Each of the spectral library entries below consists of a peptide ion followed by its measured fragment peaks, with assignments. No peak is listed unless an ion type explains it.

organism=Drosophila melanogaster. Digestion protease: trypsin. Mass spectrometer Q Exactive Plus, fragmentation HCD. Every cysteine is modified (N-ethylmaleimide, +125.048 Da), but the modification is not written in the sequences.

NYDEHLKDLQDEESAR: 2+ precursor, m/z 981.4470
159.077 4 SA internal
175.119 12 y1
250.118 6 a2
278.113 6 b2
333.189 13 y3
462.230 7 y4
522.184 5 b4
591.274 37 y5
631.247 12 a5
659.243 34 b5
706.301 10 y6
720.858 43 y12^2
744.332 7 a6
772.326 45 b6
776.374 15 y13-H2O^2
785.380 40 y13^2
834.362 12 y7
842.895 20 y14^2
900.423 15 b7
924.424 8 y15^2
947.446 27 y8
972.440 32 parent-H2O^2
972.934 100 parent-NH3^2
1015.451 16 b8
1062.470 48 y9
1128.538 9 b9
1190.565 45 y10
1256.585 6 b10
1303.652 29 y11
1371.618 12 b11
1372.617 12 b11 13C
1440.713 7 y12
1629.701 4 b13
Probability: 0.99

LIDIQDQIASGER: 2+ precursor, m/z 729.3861
101.071 6 Q immonium
102.055 13 E immonium
175.119 16 y1
185.128 15 IA internal
187.072 9 GE internal
199.181 100 a2
201.124 24 ID-CO internal
227.176 46 b2
229.119 13 ID internal
242.149 8 IQ internal
342.203 88 b3
357.178 10 DIQ internal
361.183 17 y3
427.292 18 a4
448.215 23 y4
455.287 10 b4
470.264 7 IDIQ internal
502.244 6 y9^2
519.253 43 y5
632.337 21 y6
760.395 24 y7
875.422 57 y8
986.456 11 y9-NH3
1003.481 72 y9
1116.566 23 y10
1214.566 6 y11-NH3
1231.592 84 y11
Probability: 0.99

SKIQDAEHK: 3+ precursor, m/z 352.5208
74.061 7 y1^2
84.045 17 E-H2O immonium
84.082 45 K-NH3 immonium
86.097 79 L/I immonium
88.040 6 D immonium
101.072 6 Q immonium
102.056 7 E immonium
110.072 27 H immonium
129.103 100 y1-H2O
130.087 7 y1-NH3
142.590 4 y2^2
147.113 14 y1
198.124 4 b2-H2O
216.135 19 b2
242.150 7 IQ internal
242.630 26 y4^2
249.099 5 EH-H2O internal
266.162 7 y2-H2O
267.109 4 EH internal
284.172 12 y2
286.656 5 b5^2
311.208 4 b3-H2O
329.218 7 b3
346.517 6 parent-H2O^3
346.846 17 parent-NH3^3
355.660 11 y6-NH3^2
395.205 11 y3-H2O
413.215 6 y3
420.715 17 y7^2
484.253 10 y4
484.764 5 y8^2
572.303 9 b5
599.279 15 y5
710.311 9 y6-NH3
Probability: 0.99

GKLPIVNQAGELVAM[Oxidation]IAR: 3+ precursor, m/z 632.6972
175.119 24 y1
186.124 27 b2
246.156 12 y2
281.197 15 b3-H2O
299.208 16 b3
359.240 16 y3
442.277 9 y4-CH4SO
506.277 24 y4
509.345 14 b5
513.315 39 y5-CH4SO
577.313 100 y5
608.413 21 b6
612.385 29 y6-CH4SO
676.382 77 y6
725.467 12 y7-CH4SO
789.465 30 y7
850.520 9 b8
911.534 15 y9-CH4SO
975.529 45 y9
1046.571 13 y10
1107.616 28 b11
1220.700 15 b12
Probability: 0.99